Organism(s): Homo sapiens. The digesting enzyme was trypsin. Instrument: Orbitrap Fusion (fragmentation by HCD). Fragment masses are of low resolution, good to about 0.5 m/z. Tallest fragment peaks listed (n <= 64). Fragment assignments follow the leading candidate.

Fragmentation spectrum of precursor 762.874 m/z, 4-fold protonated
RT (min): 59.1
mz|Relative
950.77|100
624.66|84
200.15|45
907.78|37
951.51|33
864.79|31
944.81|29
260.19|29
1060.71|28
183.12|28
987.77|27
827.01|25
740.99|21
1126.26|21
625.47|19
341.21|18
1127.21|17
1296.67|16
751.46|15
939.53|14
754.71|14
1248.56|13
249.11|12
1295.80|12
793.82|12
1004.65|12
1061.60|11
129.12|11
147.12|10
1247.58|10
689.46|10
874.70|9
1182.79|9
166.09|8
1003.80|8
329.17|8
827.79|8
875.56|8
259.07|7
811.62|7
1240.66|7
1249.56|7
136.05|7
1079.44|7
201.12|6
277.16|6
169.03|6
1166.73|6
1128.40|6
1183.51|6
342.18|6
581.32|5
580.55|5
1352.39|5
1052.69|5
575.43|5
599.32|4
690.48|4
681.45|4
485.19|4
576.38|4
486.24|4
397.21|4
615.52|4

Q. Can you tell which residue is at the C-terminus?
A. K = lysine.

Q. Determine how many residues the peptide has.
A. Length: 26 residues.

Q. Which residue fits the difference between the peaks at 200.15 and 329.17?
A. Observed difference: 129.02. Matching residue: glutamate (E). Residue mass: 129.04.

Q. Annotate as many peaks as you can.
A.
y1 147.12
y2 260.19
y10 2+ 581.32
y11 1248.56
y11 2+ 624.66
y12 2+ 689.46
y15 2+ 874.70
y16 2+ 939.53
y17 2+ 1003.80
y18 2+ 1060.71
y19 2+ 1126.26
y19 3+ 751.46
y20 2+ 1182.79
y21 3+ 827.01
y22 3+ 864.79
y23 3+ 907.78
y24 3+ 950.77
b2 200.15
b3 329.17
y1-H2O 129.12
y5-H2O 599.32
b2-NH3 183.12
b16 2+ or y24-H2O 3+ 944.81
b17 2+ or y25-NH3 3+ 987.77
y11 13C 1249.56

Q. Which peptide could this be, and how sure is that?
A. AQEELNLMLEEKQDESSRAETLEDLK (confident, 99%)